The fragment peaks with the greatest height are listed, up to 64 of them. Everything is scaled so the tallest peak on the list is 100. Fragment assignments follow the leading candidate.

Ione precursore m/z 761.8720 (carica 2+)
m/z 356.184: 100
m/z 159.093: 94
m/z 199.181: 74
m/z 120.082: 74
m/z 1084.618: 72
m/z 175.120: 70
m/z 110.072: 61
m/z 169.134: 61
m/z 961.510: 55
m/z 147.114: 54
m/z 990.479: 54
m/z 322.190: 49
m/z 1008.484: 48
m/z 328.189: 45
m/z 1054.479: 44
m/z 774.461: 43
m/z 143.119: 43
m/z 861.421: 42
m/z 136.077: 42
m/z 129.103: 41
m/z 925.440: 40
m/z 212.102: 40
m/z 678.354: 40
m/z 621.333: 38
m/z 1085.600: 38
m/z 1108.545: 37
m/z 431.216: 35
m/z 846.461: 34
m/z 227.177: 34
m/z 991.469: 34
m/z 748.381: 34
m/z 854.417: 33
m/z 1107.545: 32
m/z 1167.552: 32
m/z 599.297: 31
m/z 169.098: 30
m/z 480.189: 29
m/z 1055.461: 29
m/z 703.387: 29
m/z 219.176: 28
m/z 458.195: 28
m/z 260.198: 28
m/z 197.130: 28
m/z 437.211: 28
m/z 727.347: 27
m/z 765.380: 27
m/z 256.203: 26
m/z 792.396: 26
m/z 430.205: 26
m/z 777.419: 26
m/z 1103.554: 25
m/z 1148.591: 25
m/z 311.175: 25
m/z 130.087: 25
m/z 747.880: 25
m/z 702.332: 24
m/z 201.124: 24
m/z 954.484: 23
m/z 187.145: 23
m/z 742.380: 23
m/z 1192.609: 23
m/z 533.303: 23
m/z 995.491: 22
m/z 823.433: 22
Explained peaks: imm(F) at 120.082, y1 at 175.120, y2 at 322.190, a3 at 328.189, b3 at 356.184, y7-64 at 861.421, y8 at 1054.479, y9-64 at 1103.554, y9 at 1167.552
Likeliest peptide: [Formyl]-VDIIENQVM[Oxidation]DFR
ID confidence: 0.40
Competing matches: other (0.60)

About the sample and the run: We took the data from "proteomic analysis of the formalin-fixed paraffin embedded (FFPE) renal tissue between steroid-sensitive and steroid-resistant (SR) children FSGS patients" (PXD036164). Sample organism: Homo sapiens. Conditions of this sample: material: kidney biopsy, formalin-fixed paraffin-embedded; clinical group: focal segmental glomerulosclerosis (children). enzyme=trypsin. MS/MS on Q Exactive HF, fragmentation by HCD.